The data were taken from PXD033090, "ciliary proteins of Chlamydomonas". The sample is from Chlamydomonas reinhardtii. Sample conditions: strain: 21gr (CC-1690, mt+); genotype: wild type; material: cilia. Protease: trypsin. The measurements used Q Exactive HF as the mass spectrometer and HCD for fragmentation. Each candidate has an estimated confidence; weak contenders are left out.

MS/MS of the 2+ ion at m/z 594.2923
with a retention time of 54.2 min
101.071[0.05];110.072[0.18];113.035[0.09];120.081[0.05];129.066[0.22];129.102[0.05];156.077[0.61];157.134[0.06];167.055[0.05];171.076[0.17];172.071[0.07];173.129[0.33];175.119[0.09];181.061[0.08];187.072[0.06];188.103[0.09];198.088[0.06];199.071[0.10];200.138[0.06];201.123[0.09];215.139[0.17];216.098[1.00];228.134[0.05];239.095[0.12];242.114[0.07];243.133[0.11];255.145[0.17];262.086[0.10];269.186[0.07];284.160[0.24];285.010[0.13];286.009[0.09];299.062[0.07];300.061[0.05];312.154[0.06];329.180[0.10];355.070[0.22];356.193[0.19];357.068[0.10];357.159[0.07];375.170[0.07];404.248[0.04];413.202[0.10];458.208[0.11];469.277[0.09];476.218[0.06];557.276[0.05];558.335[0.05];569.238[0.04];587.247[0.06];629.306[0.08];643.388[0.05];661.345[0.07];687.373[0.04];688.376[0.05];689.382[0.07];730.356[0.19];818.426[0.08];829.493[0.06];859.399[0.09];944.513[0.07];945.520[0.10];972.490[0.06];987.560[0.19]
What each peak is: y1 at 156.077, y2 at 255.145, y3 at 356.193, y4 at 469.277, y5 at 629.306, y6 at 730.356, y7 at 859.399, y8 at 972.490, b2 at 216.098, b3 at 329.180, b2-H2O at 198.088, b2-NH3 at 199.071, b3-NH3 at 312.154, a2 at 188.103, internal TV-CO at 173.129, internal NL-CO at 200.138, internal TV at 201.123, internal IT at 215.139, internal NL at 228.134, internal LE at 243.133, internal TC[Carbamidomethyl] at 262.086, internal TC[Carbamidomethyl]I-H2O at 357.159, internal TC[Carbamidomethyl]I at 375.170, internal TC[Carbamidomethyl]IT at 476.218, immonium H at 110.072
Likeliest peptide: TNLETC[Carbamidomethyl]ITVH
P(correct): 99%
Mods: carbamidomethylation on C6 | Chemical formula: C49H82N14O18S | Calculated monoisotopic mass: 1186.5652 Da | Precursor mass error: +4.1 ppm | Share of listed intensity explained: 55% | Bonds covered: 8 of 9 | Protein: Dynein gamma chain, flagellar outer arm (ODA2, Q39575) | Protein positions: 1723-1732 | Order not shown by the fragments: T1-N2